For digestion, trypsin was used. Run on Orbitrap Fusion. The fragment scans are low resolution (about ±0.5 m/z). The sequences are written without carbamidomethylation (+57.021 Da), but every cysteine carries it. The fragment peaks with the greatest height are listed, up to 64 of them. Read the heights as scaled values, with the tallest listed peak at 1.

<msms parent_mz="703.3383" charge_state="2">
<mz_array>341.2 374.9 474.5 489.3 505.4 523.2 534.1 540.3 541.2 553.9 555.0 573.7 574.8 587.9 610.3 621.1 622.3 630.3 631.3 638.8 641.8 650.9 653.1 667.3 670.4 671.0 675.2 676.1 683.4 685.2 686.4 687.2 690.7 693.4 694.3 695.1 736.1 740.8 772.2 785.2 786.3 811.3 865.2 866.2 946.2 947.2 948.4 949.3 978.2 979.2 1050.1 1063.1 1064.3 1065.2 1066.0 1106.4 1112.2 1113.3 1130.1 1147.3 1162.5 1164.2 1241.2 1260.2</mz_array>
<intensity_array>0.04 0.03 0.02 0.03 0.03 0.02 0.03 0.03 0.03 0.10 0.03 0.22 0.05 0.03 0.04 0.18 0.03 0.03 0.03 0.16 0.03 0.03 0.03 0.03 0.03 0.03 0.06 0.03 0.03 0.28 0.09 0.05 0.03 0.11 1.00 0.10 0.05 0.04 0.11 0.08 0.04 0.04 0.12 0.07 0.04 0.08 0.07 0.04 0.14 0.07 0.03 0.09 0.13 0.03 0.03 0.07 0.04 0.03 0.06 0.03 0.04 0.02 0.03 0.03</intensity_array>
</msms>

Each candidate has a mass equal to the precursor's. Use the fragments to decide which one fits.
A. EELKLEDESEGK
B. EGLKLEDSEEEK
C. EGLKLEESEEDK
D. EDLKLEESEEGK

B - EGLKLEDSEEEK. The counts of b and y ions that match are 4 for A, 15 for B, 11 for C and 2 for D.

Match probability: 95%
Explained peaks: b5-H2O = 523.2, y4 = 534.1, b5 = 541.2, y9++ = 553.9, y5 = 621.1, y5 iso1 = 622.3, y11++ = 638.8, b6 = 670.4, p-H2O++ = 694.3, y6 = 736.1, b7 = 785.2, b7 iso1 = 786.3, y7 = 865.2, y7 iso1 = 866.2, y8 = 978.2, y8 iso1 = 979.2, y9 = 1106.4